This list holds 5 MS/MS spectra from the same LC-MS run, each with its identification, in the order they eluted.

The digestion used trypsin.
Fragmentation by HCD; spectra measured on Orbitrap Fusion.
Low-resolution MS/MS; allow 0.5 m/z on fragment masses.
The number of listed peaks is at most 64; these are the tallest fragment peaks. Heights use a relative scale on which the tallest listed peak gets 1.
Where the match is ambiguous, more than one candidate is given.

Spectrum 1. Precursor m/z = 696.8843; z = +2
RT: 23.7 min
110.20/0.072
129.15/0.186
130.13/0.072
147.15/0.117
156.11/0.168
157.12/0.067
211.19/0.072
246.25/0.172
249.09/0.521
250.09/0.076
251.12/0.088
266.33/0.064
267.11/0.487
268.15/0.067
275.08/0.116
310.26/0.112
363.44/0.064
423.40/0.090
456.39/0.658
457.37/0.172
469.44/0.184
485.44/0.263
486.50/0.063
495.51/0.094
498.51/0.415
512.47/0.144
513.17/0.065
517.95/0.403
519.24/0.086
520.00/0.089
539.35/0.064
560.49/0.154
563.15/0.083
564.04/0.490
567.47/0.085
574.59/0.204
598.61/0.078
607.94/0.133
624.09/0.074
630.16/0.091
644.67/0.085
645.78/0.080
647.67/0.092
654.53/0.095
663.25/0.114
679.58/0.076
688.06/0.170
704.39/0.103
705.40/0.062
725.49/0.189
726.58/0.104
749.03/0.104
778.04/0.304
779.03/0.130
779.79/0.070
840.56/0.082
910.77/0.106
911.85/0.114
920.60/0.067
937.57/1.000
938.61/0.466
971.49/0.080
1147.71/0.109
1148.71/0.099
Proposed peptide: RHSATTAPDPLVK
Confidence: 98%
Precursor error: +1.4 ppm
Explained intensity: 44%
Fragment annotation:
110.20/0.072 Imm-H
129.15/0.186 a1 or y1-H2O
130.13/0.072 unknown
147.15/0.117 y1
156.11/0.168 unknown
157.12/0.067 unknown
211.19/0.072 unknown
246.25/0.172 y2
249.09/0.521 unknown
250.09/0.076 unknown
251.12/0.088 unknown
266.33/0.064 a2
267.11/0.487 unknown
268.15/0.067 unknown
275.08/0.116 unknown
310.26/0.112 unknown
363.44/0.064 unknown
423.40/0.090 unknown
456.39/0.658 y4
457.37/0.172 y4 isotope
469.44/0.184 b9++
485.44/0.263 unknown
486.50/0.063 unknown
495.51/0.094 unknown
498.51/0.415 unknown
512.47/0.144 unknown
513.17/0.065 unknown
517.95/0.403 b10++
519.24/0.086 unknown
520.00/0.089 unknown
539.35/0.064 unknown
560.49/0.154 unknown
563.15/0.083 unknown
564.04/0.490 unknown
567.47/0.085 unknown
574.59/0.204 b11++
598.61/0.078 unknown
607.94/0.133 unknown
624.09/0.074 b12++
630.16/0.091 unknown
644.67/0.085 unknown
645.78/0.080 unknown
647.67/0.092 unknown
654.53/0.095 b6
663.25/0.114 unknown
679.58/0.076 unknown
688.06/0.170 precursor-H2O++
704.39/0.103 unknown
705.40/0.062 unknown
725.49/0.189 b7
726.58/0.104 b7 isotope
749.03/0.104 unknown
778.04/0.304 unknown
779.03/0.130 unknown
779.79/0.070 unknown
840.56/0.082 y8
910.77/0.106 unknown
911.85/0.114 unknown
920.60/0.067 b9-NH3
937.57/1.000 b9
938.61/0.466 b9 isotope
971.49/0.080 unknown
1147.71/0.109 b11
1148.71/0.099 b11 isotope

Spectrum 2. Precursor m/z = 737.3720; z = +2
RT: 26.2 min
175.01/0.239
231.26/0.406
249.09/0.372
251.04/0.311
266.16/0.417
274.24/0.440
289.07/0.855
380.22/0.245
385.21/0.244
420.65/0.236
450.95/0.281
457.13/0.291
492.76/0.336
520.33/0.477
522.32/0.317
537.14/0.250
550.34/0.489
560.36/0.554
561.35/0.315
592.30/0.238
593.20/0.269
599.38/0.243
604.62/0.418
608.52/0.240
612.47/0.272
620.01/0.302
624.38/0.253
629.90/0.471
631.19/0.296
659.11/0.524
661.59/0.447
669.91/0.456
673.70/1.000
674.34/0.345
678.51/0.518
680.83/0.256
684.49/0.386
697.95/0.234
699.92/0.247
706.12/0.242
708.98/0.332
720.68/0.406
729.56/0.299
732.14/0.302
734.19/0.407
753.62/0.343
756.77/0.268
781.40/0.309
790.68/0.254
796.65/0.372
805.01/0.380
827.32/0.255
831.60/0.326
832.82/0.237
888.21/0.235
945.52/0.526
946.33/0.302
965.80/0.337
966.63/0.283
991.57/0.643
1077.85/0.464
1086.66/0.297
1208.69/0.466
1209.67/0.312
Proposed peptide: KHMLESIDSASQK
Confidence: 90%
Precursor error: +0.1 ppm
Explained intensity: 15%
Fragment annotation:
175.01/0.239 unknown
231.26/0.406 unknown
249.09/0.372 unknown
251.04/0.311 unknown
266.16/0.417 b2
274.24/0.440 unknown
289.07/0.855 unknown
380.22/0.245 b3-NH3
385.21/0.244 unknown
420.65/0.236 unknown
450.95/0.281 unknown
457.13/0.291 unknown
492.76/0.336 unknown
520.33/0.477 y5
522.32/0.317 unknown
537.14/0.250 unknown
550.34/0.489 unknown
560.36/0.554 unknown
561.35/0.315 unknown
592.30/0.238 unknown
593.20/0.269 unknown
599.38/0.243 unknown
604.62/0.418 unknown
608.52/0.240 unknown
612.47/0.272 unknown
620.01/0.302 unknown
624.38/0.253 unknown
629.90/0.471 unknown
631.19/0.296 unknown
659.11/0.524 unknown
661.59/0.447 unknown
669.91/0.456 unknown
673.70/1.000 y12++
674.34/0.345 unknown
678.51/0.518 unknown
680.83/0.256 unknown
684.49/0.386 unknown
697.95/0.234 unknown
699.92/0.247 unknown
706.12/0.242 unknown
708.98/0.332 unknown
720.68/0.406 unknown
729.56/0.299 unknown
732.14/0.302 unknown
734.19/0.407 unknown
753.62/0.343 unknown
756.77/0.268 unknown
781.40/0.309 unknown
790.68/0.254 unknown
796.65/0.372 unknown
805.01/0.380 unknown
827.32/0.255 unknown
831.60/0.326 unknown
832.82/0.237 unknown
888.21/0.235 unknown
945.52/0.526 unknown
946.33/0.302 unknown
965.80/0.337 unknown
966.63/0.283 unknown
991.57/0.643 unknown
1077.85/0.464 y10
1086.66/0.297 unknown
1208.69/0.466 y11
1209.67/0.312 y11 isotope

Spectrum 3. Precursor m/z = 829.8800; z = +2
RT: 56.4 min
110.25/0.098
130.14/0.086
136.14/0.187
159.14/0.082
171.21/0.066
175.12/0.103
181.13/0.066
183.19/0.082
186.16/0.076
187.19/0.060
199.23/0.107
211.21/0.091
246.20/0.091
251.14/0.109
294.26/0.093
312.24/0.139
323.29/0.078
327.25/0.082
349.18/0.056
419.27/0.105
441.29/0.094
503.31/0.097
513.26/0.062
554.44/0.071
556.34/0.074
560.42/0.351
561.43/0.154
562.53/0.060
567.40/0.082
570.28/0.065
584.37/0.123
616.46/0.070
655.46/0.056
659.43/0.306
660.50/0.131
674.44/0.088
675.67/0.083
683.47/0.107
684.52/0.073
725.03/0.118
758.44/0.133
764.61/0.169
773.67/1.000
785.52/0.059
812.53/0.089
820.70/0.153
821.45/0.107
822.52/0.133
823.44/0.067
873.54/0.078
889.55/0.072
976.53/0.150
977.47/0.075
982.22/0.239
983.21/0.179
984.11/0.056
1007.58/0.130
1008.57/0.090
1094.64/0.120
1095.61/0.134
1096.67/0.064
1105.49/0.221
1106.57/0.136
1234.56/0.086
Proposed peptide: IPTLEECDVCHGSGAK
Confidence: 90%
Fragment annotation:
110.25/0.098 Imm-H
130.14/0.086 y1-NH3
136.14/0.187 unknown
159.14/0.082 unknown
171.21/0.066 unknown
175.12/0.103 unknown
181.13/0.066 unknown
183.19/0.082 a2
186.16/0.076 unknown
187.19/0.060 unknown
199.23/0.107 unknown
211.21/0.091 b2
246.20/0.091 unknown
251.14/0.109 unknown
294.26/0.093 b3-H2O
312.24/0.139 b3
323.29/0.078 unknown
327.25/0.082 unknown
349.18/0.056 unknown
419.27/0.105 y5
441.29/0.094 unknown
503.31/0.097 unknown
513.26/0.062 unknown
554.44/0.071 b5
556.34/0.074 y6
560.42/0.351 unknown
561.43/0.154 unknown
562.53/0.060 unknown
567.40/0.082 unknown
570.28/0.065 unknown
584.37/0.123 unknown
616.46/0.070 unknown
655.46/0.056 a6
659.43/0.306 y7
660.50/0.131 y7 isotope
674.44/0.088 y13++
675.67/0.083 unknown
683.47/0.107 b6
684.52/0.073 unknown
725.03/0.118 y14++
758.44/0.133 y8
764.61/0.169 y15-H2O++
773.67/1.000 y15++
785.52/0.059 unknown
812.53/0.089 unknown
820.70/0.153 unknown
821.45/0.107 unknown
822.52/0.133 unknown
823.44/0.067 unknown
873.54/0.078 unknown
889.55/0.072 unknown
976.53/0.150 y10
977.47/0.075 y10 isotope
982.22/0.239 unknown
983.21/0.179 unknown
984.11/0.056 unknown
1007.58/0.130 unknown
1008.57/0.090 unknown
1094.64/0.120 unknown
1095.61/0.134 unknown
1096.67/0.064 unknown
1105.49/0.221 y11
1106.57/0.136 y11 isotope
1234.56/0.086 y12

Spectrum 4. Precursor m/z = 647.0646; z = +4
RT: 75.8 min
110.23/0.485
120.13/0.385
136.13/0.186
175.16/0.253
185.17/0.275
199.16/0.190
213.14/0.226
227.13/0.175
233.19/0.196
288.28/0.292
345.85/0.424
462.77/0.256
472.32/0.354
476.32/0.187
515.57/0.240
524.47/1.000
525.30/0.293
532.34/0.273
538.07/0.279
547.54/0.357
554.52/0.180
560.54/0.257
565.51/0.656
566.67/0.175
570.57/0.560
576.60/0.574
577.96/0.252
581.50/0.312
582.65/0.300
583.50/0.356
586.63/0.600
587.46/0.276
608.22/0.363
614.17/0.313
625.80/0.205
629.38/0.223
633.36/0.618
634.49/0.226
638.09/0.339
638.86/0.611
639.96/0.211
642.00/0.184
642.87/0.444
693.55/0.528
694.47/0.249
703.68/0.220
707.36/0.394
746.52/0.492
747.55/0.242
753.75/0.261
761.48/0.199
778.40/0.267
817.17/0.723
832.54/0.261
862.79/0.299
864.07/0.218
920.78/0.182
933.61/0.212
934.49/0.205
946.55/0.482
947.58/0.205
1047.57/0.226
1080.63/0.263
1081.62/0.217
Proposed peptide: HDADRVCGFQFHPESILTTQGAR
Confidence: 90%
Fragment annotation:
110.23/0.485 Imm-H
120.13/0.385 Imm-F
136.13/0.186 unknown
175.16/0.253 y1
185.17/0.275 unknown
199.16/0.190 unknown
213.14/0.226 unknown
227.13/0.175 unknown
233.19/0.196 unknown
288.28/0.292 unknown
345.85/0.424 unknown
462.77/0.256 unknown
472.32/0.354 unknown
476.32/0.187 unknown
515.57/0.240 unknown
524.47/1.000 unknown
525.30/0.293 unknown
532.34/0.273 y5
538.07/0.279 unknown
547.54/0.357 b14+++
554.52/0.180 unknown
560.54/0.257 unknown
565.51/0.656 b10++
566.67/0.175 unknown
570.57/0.560 unknown
576.60/0.574 b15+++
577.96/0.252 unknown
581.50/0.312 unknown
582.65/0.300 unknown
583.50/0.356 unknown
586.63/0.600 y11++
587.46/0.276 unknown
608.22/0.363 unknown
614.17/0.313 b16+++
625.80/0.205 unknown
629.38/0.223 unknown
633.36/0.618 y6
634.49/0.226 y6 isotope
638.09/0.339 unknown
638.86/0.611 b11++
639.96/0.211 unknown
642.00/0.184 unknown
642.87/0.444 precursor-H2O++++
693.55/0.528 unknown
694.47/0.249 unknown
703.68/0.220 unknown
707.36/0.394 b12++
746.52/0.492 y7
747.55/0.242 y7 isotope
753.75/0.261 unknown
761.48/0.199 unknown
778.40/0.267 unknown
817.17/0.723 y22+++
832.54/0.261 unknown
862.79/0.299 unknown
864.07/0.218 b15++
920.78/0.182 b16++
933.61/0.212 unknown
934.49/0.205 unknown
946.55/0.482 y9
947.58/0.205 y9 isotope
1047.57/0.226 unknown
1080.63/0.263 unknown
1081.62/0.217 unknown

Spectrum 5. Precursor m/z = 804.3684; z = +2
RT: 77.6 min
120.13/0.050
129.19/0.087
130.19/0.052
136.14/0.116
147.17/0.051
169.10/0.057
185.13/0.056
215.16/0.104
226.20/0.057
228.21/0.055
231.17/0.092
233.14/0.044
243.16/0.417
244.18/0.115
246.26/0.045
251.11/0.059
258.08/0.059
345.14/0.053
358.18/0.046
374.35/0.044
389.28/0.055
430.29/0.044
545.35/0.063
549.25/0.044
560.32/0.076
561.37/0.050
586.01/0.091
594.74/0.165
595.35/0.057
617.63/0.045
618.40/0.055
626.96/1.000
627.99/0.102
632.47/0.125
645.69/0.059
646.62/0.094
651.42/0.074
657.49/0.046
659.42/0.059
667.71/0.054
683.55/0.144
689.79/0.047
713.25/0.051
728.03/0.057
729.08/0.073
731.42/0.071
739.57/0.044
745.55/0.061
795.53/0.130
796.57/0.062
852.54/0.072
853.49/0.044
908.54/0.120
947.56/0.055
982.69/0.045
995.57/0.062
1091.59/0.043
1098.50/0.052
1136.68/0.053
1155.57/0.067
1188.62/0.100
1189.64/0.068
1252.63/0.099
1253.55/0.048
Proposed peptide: IEIPGCSLCM[+15.9949]GNQAR
Confidence: 90%
Fragment annotation:
120.13/0.050 unknown
129.19/0.087 unknown
130.19/0.052 unknown
136.14/0.116 unknown
147.17/0.051 unknown
169.10/0.057 unknown
185.13/0.056 unknown
215.16/0.104 a2
226.20/0.057 b2-NH3
228.21/0.055 y2-H2O
231.17/0.092 unknown
233.14/0.044 unknown
243.16/0.417 b2
244.18/0.115 unknown
246.26/0.045 y2
251.11/0.059 unknown
258.08/0.059 unknown
345.14/0.053 unknown
358.18/0.046 unknown
374.35/0.044 y3
389.28/0.055 unknown
430.29/0.044 unknown
545.35/0.063 y5
549.25/0.044 unknown
560.32/0.076 unknown
561.37/0.050 unknown
586.01/0.091 unknown
594.74/0.165 unknown
595.35/0.057 b6-H2O
617.63/0.045 unknown
618.40/0.055 unknown
626.96/1.000 y12++
627.99/0.102 unknown
632.47/0.125 unknown
645.69/0.059 unknown
646.62/0.094 unknown
651.42/0.074 unknown
657.49/0.046 unknown
659.42/0.059 unknown
667.71/0.054 unknown
683.55/0.144 y13++
689.79/0.047 unknown
713.25/0.051 unknown
728.03/0.057 unknown
729.08/0.073 unknown
731.42/0.071 unknown
739.57/0.044 unknown
745.55/0.061 unknown
795.53/0.130 unknown
796.57/0.062 unknown
852.54/0.072 unknown
853.49/0.044 unknown
908.54/0.120 y8
947.56/0.055 unknown
982.69/0.045 unknown
995.57/0.062 y9
1091.59/0.043 unknown
1098.50/0.052 y10
1136.68/0.053 unknown
1155.57/0.067 y11
1188.62/0.100 unknown
1189.64/0.068 unknown
1252.63/0.099 y12
1253.55/0.048 y12 isotope